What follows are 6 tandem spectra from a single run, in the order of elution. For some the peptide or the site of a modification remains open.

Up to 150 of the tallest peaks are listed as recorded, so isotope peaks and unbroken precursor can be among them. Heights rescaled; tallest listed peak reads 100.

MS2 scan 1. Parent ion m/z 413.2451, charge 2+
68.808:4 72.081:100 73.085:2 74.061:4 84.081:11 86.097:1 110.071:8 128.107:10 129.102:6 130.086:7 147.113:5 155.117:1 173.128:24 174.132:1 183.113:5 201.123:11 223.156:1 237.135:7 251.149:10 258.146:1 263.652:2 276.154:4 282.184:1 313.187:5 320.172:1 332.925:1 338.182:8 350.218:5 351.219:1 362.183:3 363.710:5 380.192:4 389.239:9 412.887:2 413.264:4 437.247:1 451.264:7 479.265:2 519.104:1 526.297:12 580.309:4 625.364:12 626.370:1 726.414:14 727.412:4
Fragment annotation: -
Candidates: unknown

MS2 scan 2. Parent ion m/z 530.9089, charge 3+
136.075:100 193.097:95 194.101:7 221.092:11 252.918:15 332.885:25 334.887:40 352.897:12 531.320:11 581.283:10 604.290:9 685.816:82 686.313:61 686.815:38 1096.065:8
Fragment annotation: -
Candidates: unidentified

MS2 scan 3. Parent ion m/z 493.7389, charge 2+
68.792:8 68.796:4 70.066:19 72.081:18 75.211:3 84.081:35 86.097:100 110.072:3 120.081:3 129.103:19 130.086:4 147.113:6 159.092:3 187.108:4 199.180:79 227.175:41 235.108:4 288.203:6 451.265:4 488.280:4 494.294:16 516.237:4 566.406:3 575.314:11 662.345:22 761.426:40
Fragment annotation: -
Candidates: no reliable match

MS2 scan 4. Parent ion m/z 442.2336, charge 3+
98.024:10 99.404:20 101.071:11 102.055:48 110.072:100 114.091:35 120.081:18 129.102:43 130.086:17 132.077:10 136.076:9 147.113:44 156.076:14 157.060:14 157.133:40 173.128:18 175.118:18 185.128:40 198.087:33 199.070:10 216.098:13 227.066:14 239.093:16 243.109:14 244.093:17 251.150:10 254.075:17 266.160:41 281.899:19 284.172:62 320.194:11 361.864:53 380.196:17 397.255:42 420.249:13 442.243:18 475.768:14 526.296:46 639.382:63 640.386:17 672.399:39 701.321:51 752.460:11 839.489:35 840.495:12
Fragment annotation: -
Candidates: no reliable match

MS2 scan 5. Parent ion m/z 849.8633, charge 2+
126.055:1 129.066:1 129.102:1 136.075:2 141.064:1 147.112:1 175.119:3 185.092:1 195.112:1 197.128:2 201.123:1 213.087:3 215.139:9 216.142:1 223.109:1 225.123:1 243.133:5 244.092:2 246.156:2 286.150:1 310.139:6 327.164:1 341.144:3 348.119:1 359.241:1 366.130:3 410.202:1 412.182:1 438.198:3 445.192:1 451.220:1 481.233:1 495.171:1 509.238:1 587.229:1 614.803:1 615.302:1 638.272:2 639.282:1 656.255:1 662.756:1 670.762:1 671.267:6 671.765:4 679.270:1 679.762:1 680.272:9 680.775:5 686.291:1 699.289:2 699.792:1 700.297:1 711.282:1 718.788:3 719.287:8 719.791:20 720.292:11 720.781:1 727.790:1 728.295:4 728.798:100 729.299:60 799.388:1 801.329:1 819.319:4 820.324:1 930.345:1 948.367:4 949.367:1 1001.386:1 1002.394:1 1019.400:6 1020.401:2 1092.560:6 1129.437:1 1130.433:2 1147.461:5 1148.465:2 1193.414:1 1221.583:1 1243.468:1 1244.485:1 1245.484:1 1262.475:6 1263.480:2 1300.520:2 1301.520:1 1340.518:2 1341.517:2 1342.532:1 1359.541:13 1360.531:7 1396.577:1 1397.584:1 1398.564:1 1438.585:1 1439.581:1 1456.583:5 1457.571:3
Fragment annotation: -
Candidates: no reliable match

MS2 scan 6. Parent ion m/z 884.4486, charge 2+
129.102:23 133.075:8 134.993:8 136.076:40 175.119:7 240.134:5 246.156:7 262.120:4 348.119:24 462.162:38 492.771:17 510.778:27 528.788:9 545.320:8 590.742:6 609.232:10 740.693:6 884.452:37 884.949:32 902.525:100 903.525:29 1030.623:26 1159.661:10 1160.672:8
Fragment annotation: -
Candidates: unknown

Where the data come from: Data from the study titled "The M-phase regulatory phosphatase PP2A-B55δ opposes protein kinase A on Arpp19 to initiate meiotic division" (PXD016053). The analysed material came from Xenopus laevis. Digestion: trypsin. The measurements were made on Q Exactive Plus.